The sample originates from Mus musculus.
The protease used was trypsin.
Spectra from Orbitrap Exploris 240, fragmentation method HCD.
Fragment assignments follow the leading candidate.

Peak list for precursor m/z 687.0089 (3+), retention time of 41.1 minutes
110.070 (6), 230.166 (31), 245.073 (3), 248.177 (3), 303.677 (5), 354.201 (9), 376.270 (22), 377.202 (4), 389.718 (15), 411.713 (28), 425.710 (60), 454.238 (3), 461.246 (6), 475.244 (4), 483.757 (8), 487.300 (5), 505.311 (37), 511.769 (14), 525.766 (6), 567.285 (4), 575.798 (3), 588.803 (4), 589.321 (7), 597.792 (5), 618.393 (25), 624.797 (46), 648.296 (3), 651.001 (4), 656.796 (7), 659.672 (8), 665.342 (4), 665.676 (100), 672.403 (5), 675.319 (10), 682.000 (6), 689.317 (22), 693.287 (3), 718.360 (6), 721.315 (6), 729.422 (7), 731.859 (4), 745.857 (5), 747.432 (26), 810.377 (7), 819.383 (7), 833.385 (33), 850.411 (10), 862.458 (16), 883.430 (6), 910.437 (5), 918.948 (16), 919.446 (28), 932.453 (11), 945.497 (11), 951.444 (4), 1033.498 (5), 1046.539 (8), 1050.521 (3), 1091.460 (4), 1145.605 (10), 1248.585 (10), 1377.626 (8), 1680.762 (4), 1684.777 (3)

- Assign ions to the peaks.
  376.270 is y1 +K[TMT6plex]; 505.311 is y2 +E; 618.393 is y3 +I; 747.432 is y4 +E; 862.458 is y5 +D; 303.677 is b3^2 +[TMT6plex]-YGR; 850.411 is b5 +ED; 425.710 is b5^2; 475.244 is b6^2 +V; 1050.521 is b7 +T; 525.766 is b7^2; 656.796 is b9^2 +M[Oxidation]D; 721.315 is b10^2 +E; 487.300 is y2-H2O; 729.422 is y4-H2O; 945.497 is y6-CH4SO; 1046.539 is y7-CH4SO; 1145.605 is y8-CH4SO; 589.321 is b3-NH3; 718.360 is b4-NH3; 833.385 is b5-NH3; 932.453 is b6-NH3; 1033.498 is b7-NH3; 1248.585 is b9-CH4SO; 1377.626 is b10-CH4SO; 665.676 is parent-CH4SO^3; 230.166 is intact tag

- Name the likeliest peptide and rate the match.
  [TMT6plex]-YGREDVTM[Oxidation]DEIEK[TMT6plex]
Estimated probability: 99%

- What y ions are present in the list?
  y1, y2, y3, y4 and y5.

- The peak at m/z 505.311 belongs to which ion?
  Ion y2 is the peak at m/z 505.311: the last 2 residues (EK), charge 1+.

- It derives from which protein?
  ATP-dependent translocase ABCB1 (Abcb1a, P21447), residues 486 to 498 (other genes whose proteins hold it: 1).

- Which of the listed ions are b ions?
  b3, b5, b6, b7, b9 and b10.